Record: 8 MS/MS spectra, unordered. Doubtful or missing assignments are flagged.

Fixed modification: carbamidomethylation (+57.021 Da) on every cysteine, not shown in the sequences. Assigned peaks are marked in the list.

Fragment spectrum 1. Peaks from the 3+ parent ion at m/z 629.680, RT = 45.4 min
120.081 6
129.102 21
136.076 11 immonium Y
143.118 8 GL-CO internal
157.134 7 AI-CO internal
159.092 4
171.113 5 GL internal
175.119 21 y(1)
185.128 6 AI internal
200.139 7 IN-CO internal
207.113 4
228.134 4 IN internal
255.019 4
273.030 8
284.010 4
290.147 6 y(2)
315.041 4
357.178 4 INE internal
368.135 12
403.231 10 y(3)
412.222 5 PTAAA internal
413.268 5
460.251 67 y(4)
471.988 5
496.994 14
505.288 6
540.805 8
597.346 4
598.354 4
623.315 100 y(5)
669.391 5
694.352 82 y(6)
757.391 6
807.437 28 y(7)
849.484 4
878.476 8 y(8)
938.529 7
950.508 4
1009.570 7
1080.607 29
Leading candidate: [+43.0058]-RIINEPTAAAIAYGLDR (prob. 90%)
Share of listed intensity explained: 69%

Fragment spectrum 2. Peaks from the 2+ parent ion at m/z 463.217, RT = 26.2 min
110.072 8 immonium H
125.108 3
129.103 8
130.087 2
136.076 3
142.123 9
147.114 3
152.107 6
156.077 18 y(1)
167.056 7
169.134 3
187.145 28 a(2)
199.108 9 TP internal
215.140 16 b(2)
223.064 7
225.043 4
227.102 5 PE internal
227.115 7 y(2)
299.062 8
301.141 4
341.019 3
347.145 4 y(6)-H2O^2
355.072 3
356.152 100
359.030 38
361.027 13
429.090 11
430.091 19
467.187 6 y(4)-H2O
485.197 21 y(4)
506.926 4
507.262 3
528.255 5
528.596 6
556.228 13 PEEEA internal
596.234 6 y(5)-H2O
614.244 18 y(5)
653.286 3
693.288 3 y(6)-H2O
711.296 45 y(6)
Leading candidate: LTPEEEAH (prob. 99%)
Share of listed intensity explained: 43%
Protein's organism: Homo sapiens

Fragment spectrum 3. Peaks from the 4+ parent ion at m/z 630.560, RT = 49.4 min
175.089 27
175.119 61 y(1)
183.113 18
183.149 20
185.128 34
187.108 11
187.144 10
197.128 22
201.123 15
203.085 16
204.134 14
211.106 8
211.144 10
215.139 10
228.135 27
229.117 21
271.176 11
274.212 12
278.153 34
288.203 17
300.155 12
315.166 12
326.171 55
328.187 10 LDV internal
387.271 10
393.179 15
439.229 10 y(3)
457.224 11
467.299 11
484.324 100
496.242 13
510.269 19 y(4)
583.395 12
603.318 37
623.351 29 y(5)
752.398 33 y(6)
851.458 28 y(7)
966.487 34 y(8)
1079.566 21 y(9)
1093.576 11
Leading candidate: CEYQELTSTKLSLDVEIATYR (prob. 90%)
Share of listed intensity explained: 28%
Protein's organism: Homo sapiens

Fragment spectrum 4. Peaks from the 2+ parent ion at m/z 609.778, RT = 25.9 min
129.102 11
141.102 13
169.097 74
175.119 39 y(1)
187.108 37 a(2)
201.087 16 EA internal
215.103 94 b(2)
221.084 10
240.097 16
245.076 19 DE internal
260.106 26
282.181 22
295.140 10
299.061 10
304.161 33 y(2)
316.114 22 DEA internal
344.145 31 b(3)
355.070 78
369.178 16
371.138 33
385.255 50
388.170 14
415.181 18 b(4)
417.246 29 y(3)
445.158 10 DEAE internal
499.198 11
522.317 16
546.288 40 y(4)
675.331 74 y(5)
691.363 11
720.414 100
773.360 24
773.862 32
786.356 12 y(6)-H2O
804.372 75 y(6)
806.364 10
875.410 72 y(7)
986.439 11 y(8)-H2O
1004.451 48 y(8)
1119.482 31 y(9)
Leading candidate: VDEAEEEIER (prob. 99%)
Share of listed intensity explained: 55%
Protein's organism: Homo sapiens

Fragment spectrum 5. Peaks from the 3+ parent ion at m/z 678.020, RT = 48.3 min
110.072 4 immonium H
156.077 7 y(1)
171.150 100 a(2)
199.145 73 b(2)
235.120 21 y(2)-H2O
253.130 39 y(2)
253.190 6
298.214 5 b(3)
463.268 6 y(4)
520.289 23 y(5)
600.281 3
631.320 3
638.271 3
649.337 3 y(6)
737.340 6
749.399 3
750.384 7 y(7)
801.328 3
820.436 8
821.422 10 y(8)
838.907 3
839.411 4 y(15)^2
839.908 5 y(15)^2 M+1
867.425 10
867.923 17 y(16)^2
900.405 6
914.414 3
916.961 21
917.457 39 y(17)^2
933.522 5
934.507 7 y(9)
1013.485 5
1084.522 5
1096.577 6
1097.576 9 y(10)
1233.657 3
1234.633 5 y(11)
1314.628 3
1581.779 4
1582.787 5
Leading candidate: VVVGGAEWHYIATQ[+0.9840]GPLPH (prob. 90%)
Share of listed intensity explained: 77%
Protein's organism: Homo sapiens

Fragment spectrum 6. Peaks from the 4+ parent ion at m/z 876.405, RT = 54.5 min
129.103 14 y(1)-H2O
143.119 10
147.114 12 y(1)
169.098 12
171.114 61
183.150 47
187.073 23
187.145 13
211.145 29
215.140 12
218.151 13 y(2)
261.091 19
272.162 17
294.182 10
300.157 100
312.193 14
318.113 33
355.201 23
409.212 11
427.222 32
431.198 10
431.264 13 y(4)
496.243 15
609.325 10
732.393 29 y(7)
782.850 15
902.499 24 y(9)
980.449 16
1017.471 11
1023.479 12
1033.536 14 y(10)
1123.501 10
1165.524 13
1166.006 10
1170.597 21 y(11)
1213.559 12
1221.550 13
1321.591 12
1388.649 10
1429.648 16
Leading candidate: [+42.0106]-EMPLTDSILCDGLTDAFHNCHMGITAENVAK (prob. 60%)

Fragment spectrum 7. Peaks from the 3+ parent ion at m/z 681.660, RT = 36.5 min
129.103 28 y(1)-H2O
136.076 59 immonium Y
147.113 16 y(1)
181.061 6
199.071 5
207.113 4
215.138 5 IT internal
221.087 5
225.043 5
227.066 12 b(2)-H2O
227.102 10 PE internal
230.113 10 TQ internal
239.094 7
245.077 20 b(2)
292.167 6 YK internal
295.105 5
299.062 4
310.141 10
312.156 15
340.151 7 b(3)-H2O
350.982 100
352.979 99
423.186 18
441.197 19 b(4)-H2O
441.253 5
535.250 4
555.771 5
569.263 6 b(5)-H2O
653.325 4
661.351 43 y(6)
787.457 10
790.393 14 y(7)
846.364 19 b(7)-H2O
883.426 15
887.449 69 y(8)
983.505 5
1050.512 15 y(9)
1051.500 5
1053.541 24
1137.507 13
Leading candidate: EDITQNYKYPEGSLQEK as its M+1 isotope (prob. 80%); alternatively EDITQN[+0.9840]YKYPEGSLQEK (prob. 5%)
Either deamidation, or the instrument picked a heavier isotope.
Protein's organism: Homo sapiens

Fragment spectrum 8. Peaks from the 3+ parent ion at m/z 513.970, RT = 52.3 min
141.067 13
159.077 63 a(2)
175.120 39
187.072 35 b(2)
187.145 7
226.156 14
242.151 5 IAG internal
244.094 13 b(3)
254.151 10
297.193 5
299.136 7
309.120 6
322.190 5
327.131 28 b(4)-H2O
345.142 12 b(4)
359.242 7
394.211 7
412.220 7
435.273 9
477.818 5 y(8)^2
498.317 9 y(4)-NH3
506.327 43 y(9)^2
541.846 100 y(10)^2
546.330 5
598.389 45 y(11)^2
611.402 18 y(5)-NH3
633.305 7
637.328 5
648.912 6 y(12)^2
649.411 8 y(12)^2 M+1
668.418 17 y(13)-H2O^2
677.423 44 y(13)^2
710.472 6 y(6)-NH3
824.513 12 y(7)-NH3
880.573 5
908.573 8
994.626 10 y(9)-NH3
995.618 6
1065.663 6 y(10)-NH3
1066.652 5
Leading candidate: DAGTIAGLNVLRIIN (prob. 90%)
Share of listed intensity explained: 73%
Protein's organism: Homo sapiens

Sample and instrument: Sample species: Homo sapiens. Dissociation method: HCD.